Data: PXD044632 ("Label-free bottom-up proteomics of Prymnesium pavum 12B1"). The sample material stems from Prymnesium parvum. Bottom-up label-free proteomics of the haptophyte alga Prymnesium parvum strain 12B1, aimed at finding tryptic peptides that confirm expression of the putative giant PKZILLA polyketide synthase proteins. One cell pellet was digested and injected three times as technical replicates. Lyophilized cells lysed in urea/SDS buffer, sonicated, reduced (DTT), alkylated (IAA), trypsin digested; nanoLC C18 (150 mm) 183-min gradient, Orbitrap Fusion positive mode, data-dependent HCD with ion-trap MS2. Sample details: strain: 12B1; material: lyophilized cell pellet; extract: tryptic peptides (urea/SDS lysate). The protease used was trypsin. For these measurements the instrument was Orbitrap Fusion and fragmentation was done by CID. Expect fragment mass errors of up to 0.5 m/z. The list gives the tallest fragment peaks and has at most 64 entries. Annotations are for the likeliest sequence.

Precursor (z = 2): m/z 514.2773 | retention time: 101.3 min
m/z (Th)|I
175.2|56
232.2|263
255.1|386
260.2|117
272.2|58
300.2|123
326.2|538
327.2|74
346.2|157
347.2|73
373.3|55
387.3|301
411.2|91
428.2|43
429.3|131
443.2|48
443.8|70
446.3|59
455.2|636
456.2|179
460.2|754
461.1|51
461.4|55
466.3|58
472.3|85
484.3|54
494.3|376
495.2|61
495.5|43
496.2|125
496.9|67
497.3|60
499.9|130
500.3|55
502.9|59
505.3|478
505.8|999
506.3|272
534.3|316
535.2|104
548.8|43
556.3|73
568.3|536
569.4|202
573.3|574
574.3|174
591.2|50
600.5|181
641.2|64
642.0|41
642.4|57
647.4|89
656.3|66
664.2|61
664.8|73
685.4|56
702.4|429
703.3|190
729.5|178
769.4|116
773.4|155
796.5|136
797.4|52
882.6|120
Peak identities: y1 +R 175.2 | y2 +G 232.2 | y3 +N 346.2 | y4 +N 460.2 | y5 +I 573.3 | y6 +E 702.4 | y7 +A 773.4 | y7(2+) 387.3 | y8(2+) +L 443.8 | b2 +(fo)-LL 255.1 | b3 +A 326.2 | b4 +E 455.2 | b5 +I 568.3 | b7 +NN 796.5 | y4-17 443.2 | y5-17 556.3 | y6-17 685.4 | precursor-18(2+) 505.3 | b4+i 456.2 | y4+i 461.1 | b5+i 569.4 | y5+i 574.3 | y6+i 703.3 | b7+i 797.4
Top hit: (fo)-LLAEINNGR 70%; else (fo)-LIAELNNGR 15%; else (fo)-LLAELNNGR 10%